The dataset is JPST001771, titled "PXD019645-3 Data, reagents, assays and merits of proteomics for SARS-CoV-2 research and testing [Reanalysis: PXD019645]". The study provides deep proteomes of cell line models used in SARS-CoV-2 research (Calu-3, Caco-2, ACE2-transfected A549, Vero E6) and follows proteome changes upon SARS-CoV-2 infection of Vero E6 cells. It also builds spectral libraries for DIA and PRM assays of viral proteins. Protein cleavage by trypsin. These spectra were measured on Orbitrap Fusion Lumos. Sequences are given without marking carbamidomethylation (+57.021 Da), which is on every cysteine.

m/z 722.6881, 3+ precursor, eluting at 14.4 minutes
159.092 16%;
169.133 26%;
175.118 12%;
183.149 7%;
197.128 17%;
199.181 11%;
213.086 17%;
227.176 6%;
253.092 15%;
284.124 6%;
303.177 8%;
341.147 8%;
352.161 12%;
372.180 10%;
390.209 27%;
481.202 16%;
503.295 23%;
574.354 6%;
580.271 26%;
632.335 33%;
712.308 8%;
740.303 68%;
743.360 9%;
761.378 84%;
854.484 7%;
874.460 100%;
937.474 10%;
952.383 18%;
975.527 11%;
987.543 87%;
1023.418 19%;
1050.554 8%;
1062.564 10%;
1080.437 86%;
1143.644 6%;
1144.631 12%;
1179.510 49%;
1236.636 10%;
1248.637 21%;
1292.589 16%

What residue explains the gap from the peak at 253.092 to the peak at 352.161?
The residue mass of valine (V) is 99.068, which matches the gap of 99.069.

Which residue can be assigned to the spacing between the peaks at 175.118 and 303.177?
Peak-to-peak difference 128.059; matches glutamine (Q), residue mass 128.059.

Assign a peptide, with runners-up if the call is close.
  DHVEVCPDAGVIIEELSQR [99%]

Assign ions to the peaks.
874.46: y7; 987.54: y8; 1080.44: b10; 761.38: y6; 740.30: b6; 1179.51: b11; 632.34: y5; 390.21: y3; 580.27: b5; 503.30: y4; 1023.42: b9; 952.38: b8; 213.09: int. PD; 481.20: b4; 1292.59: b12; 253.09: b2; 175.12: y1; 352.16: b3; 199.18: int. II-CO; 743.36: y6-H2O; 341.15: int. PDAG; 303.18: y2; 712.31: a6; 284.12: int. PDA; 227.18: int. II; 1143.64: y10

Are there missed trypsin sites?
No missed sites.

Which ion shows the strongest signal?
It is y7 at m/z 874.460: the last 7 residues (IEELSQR), charge 1+.

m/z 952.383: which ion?
That peak, m/z 952.383, is b8: the first 8 residues (DHVEVCPD), charge 1+.